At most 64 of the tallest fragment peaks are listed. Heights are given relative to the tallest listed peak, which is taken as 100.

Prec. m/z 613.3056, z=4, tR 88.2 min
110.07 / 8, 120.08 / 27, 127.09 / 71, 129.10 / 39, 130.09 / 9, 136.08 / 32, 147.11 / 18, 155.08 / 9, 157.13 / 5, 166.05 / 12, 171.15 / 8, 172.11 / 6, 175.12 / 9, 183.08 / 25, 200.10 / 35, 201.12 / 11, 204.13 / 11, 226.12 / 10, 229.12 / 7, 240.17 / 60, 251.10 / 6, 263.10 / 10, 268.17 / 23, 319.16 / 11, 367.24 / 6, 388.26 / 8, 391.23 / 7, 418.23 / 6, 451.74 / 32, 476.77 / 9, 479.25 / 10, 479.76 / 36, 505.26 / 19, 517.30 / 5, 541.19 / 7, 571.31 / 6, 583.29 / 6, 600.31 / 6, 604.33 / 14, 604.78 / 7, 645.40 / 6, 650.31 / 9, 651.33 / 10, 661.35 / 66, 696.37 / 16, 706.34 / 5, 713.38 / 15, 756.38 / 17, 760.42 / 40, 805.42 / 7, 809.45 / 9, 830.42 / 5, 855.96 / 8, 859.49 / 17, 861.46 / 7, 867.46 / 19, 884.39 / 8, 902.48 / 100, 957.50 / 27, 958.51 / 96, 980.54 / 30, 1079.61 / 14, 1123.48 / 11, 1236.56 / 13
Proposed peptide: AQFDYDPQKDNLIPC[Carbamidomethyl]KEAGLK (prob. 0.90)
Mods: carbamidomethylation on C15
Theoretical neutral mass: 2449.1948 Da
Mass error: -0.6 ppm
Backbone bonds with an ion: 8 of 20
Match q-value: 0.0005
Source protein: 55 kDa erythrocyte membrane protein (Mpp1, P70290)
Species: Mus musculus
Order not fixed by the main ion series: A1-Q2, F3-D6, P7-I13, A18-L20
Peaks accounted for: y1 (147.11); y4 (388.26); y5 (517.30); y6 (645.40); y7 (805.42); y8 (902.48); y8^2+ (451.74); y15^2+ (855.96); b2 (200.10); y1-H2O (129.10); y1-NH3 (130.09); b2-NH3 (183.08); a2 (172.11); internal FDYD (541.19); internal PQKDNL (696.37); immonium F (120.08); immonium Y (136.08)
Probably co-isolated: IKDEVGAPGIVVGVSVDGK (3+), giving y2 (204.13); y3 (319.16); y4 (418.23); y5 (505.26); y6 (604.33); y7 (661.35); b7 (713.38); y8 (760.42); y9 (859.49); b9 (867.46); b10 (980.54); b11 (1079.61)

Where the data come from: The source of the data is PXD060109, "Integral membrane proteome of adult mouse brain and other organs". The biological source of the sample is Mus musculus. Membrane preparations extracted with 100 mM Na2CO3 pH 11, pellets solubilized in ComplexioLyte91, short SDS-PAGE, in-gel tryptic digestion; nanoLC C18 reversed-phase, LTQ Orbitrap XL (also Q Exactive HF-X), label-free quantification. The sample: genotype: wild type; material: heart; extract: integral membrane fraction (carbonate-extracted); time: adult. Proteins were digested with trypsin.